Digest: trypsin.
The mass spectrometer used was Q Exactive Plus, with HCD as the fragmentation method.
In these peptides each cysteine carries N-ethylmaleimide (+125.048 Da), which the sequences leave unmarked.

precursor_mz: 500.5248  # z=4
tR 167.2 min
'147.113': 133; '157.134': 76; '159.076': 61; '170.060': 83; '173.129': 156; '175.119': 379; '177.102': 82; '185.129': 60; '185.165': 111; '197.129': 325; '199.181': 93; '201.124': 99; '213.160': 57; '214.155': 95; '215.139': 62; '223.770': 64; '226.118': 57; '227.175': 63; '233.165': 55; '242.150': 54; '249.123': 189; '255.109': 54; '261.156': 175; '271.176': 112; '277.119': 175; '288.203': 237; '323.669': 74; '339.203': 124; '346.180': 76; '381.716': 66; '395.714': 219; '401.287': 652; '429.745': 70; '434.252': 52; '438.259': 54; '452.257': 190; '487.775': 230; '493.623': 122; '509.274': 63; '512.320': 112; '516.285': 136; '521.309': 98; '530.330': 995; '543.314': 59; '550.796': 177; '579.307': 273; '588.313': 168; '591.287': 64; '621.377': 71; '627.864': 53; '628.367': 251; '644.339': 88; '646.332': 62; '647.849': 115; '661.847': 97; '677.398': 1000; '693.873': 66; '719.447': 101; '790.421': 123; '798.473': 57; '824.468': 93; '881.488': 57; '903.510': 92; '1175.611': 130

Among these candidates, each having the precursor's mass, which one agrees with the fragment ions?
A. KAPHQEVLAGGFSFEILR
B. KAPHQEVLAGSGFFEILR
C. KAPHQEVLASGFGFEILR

B, i.e. KAPHQEVLAGSGFFEILR. Count of matched b and y ions: 15 for A, 19 for B and 15 for C.

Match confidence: 0.99
Assigned peaks: y1 175.119, y2 288.203, y3 401.287, y4 530.330, y5 677.398, y5 2+ 339.203, y6 824.468, y7 881.488, b4 434.252, b6 2+ 346.180, b7 790.421, b7 2+ 395.714, b8 903.510, b8 2+ 452.257, b9 2+ 487.775, b10 2+ 516.285, b12 1175.611, b12 2+ 588.313, b13 2+ 661.847, y2-NH3 271.176, y4-H2O 512.320, b11-H2O 2+ 550.796, b12-H2O 2+ 579.307, LA-CO internal 157.134, LA internal 185.129, VL-CO internal 185.165, IL-CO internal 199.181, VL internal 213.160, IL internal 227.175, LAG internal 242.150, FE-CO internal 249.123, FE internal 277.119, PHQEV internal 591.287